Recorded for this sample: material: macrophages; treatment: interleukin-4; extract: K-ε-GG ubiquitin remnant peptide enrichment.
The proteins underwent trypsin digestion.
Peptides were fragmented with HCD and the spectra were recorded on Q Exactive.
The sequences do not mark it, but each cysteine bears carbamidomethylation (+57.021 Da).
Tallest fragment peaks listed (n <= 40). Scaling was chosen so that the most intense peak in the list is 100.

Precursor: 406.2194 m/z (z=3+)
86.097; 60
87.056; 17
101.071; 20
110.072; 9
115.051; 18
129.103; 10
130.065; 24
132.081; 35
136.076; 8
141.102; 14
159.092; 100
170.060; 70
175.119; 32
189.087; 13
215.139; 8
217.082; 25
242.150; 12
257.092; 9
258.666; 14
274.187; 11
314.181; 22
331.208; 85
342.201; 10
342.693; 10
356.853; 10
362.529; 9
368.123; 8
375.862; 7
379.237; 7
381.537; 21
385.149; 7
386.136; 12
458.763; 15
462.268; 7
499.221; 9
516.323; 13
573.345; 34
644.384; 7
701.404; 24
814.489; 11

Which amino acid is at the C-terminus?
Arginine, R.

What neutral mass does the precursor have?
Taking the proton mass 1.00728 off the m/z and then multiplying by 3 gives 1215.636 Da.

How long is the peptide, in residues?
The peptide has 9 residues.

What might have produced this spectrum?
WSEIQK[GG]GVR, probability 0.99

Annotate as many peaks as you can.
86.10: imm L/I | 101.07: imm Q | 159.09: imm W | 175.12: y1 | 189.09: internal SE-CO | 217.08: internal SE | 242.15: internal IQ | 274.19: y2 | 314.18: y3-NH3 | 331.21: y3 | 342.69: y5-NH3^2 | 385.15: b3-H2O | 573.35: y4 | 701.40: y5 | 814.49: y6

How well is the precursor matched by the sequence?
We calculate m/z 406.2193, so the error is +0.3 ppm.

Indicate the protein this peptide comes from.
N-acylneuraminate cytidylyltransferase (Cmas, Q99KK2), residues 178 to 186.